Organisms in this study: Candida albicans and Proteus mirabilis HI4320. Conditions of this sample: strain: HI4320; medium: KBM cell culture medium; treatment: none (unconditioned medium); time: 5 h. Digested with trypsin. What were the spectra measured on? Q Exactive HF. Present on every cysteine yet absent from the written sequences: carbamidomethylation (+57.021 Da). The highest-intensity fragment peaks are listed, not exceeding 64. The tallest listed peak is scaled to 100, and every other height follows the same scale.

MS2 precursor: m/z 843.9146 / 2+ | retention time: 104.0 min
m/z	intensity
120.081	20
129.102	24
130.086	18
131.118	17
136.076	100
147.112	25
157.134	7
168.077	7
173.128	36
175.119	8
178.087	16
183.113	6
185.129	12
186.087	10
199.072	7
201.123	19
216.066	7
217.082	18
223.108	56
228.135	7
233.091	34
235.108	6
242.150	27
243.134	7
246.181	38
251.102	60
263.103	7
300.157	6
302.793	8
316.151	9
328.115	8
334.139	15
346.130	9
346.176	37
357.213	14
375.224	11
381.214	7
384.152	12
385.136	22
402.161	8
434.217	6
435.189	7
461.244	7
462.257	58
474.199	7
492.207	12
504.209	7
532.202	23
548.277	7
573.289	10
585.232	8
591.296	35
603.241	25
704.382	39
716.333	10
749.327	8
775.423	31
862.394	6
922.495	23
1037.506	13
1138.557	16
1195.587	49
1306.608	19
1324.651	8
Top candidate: YSIQGTDFALESEVK (near certain, 99%)
PTMs: none; Theoretical neutral mass: 1685.8148 Da; Mass error: -0.1 ppm; Share of listed intensity explained: 78%; Bond coverage: 12 of 14; From protein: Periplasmic chaperone PpiD (ppiD, B4EU57); Position in protein: 167-181; Taxon: Proteus mirabilis; Observed mass: 1685.815 Da
Fragment ions: 136.076 immonium Y, 251.102 b2, 462.257 y4, 223.108 a2, 1195.587 y11, 704.382 y6, 246.181 y2, 346.176 b3-18, 173.128 int SI-28, 591.296 y5, 233.091 b2-18, 775.423 y7, 242.150 int IQ, 147.112 y1, 129.102 y1-18, 922.495 y8, 120.081 immonium F, 201.123 int SI, 1306.608 y12-17, 130.086 y1-17, 217.082 int TD, 1138.557 y10, 334.139 int DFA, 357.213 y3-18, 1037.506 y9, 185.129 int AL, 375.224 y3, 573.289 y5-18, 186.087 int QG, 316.151 int SEV, 402.161 int QGTD, 243.134 int LE, 263.103 int DF, 157.134 int AL-28, 199.072 int TD-18, 435.189 int TDFA, 235.108 int DF-28, 183.113 int SI-18